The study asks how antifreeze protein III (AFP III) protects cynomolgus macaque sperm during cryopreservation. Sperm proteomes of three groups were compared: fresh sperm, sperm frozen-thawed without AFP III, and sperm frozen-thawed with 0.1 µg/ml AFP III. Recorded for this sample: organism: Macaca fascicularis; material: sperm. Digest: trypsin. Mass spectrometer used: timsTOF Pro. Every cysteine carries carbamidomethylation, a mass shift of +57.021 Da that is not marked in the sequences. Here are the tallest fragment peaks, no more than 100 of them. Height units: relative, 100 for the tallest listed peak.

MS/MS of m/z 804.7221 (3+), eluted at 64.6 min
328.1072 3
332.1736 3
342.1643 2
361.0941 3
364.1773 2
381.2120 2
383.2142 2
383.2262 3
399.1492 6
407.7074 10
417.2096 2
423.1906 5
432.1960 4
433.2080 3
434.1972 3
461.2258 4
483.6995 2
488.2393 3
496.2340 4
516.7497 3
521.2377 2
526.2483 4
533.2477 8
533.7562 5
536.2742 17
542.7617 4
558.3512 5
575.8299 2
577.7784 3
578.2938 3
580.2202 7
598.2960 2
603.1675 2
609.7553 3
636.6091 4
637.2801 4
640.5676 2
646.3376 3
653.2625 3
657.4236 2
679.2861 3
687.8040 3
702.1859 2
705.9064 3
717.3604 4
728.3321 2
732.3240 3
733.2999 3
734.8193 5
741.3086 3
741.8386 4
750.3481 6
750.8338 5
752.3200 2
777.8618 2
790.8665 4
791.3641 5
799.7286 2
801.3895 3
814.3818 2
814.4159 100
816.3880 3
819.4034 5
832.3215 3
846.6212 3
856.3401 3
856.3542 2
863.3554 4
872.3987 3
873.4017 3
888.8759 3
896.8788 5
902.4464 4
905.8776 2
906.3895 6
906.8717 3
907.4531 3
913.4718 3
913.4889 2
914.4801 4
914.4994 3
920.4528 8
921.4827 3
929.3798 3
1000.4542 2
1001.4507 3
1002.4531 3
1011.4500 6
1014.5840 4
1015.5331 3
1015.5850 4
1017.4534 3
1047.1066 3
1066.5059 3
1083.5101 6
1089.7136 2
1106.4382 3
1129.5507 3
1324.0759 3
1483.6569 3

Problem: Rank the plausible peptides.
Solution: HLGDIPWTYAEDTVPALTPCR (firm, 99%)

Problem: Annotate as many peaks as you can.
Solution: {"int PALT": 383.2262, "y7++": 407.7074, "b4+": 423.1906, "y3+": 432.1960, "y4+": 533.2477, "b5+": 536.2742, "b10++": 577.7784, "y6+": 717.3604, "b14-H2O++": 790.8665, "b14-H2O++ isotope": 791.3641, "b7-H2O+": 801.3895, "y7+": 814.4159, "b7+": 819.4034, "b8-H2O+": 902.4464, "y8+": 913.4889, "y8+ isotope": 914.4994, "b8+": 920.4528, "b9+": 1083.5101, "y10+": 1129.5507}

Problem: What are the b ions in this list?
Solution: b4, b5, b7, b8, b9 and b10.